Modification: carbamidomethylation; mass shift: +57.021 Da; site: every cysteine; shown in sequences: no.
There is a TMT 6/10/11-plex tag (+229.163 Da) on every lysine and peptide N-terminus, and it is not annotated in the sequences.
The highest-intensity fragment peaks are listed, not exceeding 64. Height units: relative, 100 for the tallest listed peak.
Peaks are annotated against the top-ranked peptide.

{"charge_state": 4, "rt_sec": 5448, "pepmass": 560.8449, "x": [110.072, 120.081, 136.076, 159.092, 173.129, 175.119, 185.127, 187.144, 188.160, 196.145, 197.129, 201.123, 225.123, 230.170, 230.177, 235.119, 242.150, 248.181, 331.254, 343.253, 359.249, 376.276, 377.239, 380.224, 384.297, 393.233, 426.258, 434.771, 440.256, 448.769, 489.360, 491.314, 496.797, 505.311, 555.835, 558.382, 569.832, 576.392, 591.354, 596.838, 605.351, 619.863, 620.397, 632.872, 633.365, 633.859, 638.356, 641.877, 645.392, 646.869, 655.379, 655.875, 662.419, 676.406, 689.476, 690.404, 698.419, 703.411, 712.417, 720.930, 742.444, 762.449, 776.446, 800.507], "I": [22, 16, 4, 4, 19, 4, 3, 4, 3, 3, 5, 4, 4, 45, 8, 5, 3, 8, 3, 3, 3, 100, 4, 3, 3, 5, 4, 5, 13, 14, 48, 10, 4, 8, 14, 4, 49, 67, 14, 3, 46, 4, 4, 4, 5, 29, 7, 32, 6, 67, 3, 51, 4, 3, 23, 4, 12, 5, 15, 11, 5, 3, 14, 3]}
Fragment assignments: 110.07 (immonium H), 136.08 (immonium Y), 173.13 (LS-CO internal), 201.12 (LS internal), 230.17 (whole tag), 235.12 (PH internal), 242.15 (LQ internal), 359.25 (y1-NH3+), 376.28 (y1+), 380.22 (b7+++), 393.23 (b1+), 440.26 (b5-NH3++), 448.77 (b5++), 489.36 (y2+), 496.80 (b6-NH3++), 505.31 (b6++), 558.38 (y3-H2O+), 569.83 (b7++), 576.39 (y3+), 596.84 (b8-NH3++), 605.35 (b8++), 645.39 (b3-NH3+), 646.87 (b9-H2O++), 655.88 (b9++), 662.42 (b3+), 689.48 (y4+), 703.41 (b10-H2O++), 712.42 (b10++), 742.44 (b4-NH3+), 776.45 (b11++), 800.51 (y5-NH3+)
Best match: YLRPHLEATLQLSLK (prob. 99%)
Chemical formula: C98[13C]8H176N24[15N]2O26; Precursor mass error: +2.1 ppm; Explained intensity: 73%; Bonds covered: 12 of 14; Residues the ladder does not order: L2-R3, P4-H5

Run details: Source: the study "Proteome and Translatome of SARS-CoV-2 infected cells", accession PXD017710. This sample is of Homo sapiens origin. Recorded for this sample: run type: fraction series; material: cells; fraction: 8. Peptides were produced with trypsin as the protease. Instrument and fragmentation method: Q Exactive HF, HCD.